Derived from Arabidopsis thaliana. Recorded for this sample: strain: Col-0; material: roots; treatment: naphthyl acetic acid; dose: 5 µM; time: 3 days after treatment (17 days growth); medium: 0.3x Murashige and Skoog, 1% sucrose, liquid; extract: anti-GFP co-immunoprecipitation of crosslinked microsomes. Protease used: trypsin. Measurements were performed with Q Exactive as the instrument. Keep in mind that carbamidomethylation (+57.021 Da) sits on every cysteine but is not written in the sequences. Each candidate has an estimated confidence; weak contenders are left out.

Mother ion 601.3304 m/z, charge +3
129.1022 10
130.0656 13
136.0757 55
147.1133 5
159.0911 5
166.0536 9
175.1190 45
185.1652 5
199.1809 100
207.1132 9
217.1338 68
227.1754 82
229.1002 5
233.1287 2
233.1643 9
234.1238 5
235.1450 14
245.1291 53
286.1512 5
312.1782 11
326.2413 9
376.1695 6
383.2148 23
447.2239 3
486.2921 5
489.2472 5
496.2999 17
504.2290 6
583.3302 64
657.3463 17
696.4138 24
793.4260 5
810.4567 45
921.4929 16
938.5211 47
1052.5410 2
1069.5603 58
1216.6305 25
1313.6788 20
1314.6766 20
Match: LLVYPFMQNLSLAHR (confidence 99%)
Formula: C84H132N22O20S; Calculated monoisotopic mass: 1800.9709 Da; Error: -0.8 ppm; Precursor neutral mass: 1800.969 Da; Order not fixed by the main ion series: none
Assignments: 199.1809: a2, 227.1754: b2, 217.1338: internal PF-CO, 583.3302: y5, 1069.5603: y9, 136.0757: Imm-Y, 245.1291: internal PF, 938.5211: y8, 175.1190: y1, 810.4567: y7, 1216.6305: y10, 696.4138: y6, 383.2148: y3, 1314.6766: y11 iso1, 1313.6788: y11, 657.3463: y11++, 496.2999: y4, 921.4929: y8-NH3, 312.1782: y2, 326.2413: b3, 376.1695: internal PFM, 504.2290: internal PFMQ, 793.4260: y7-NH3, 1052.5410: y9-NH3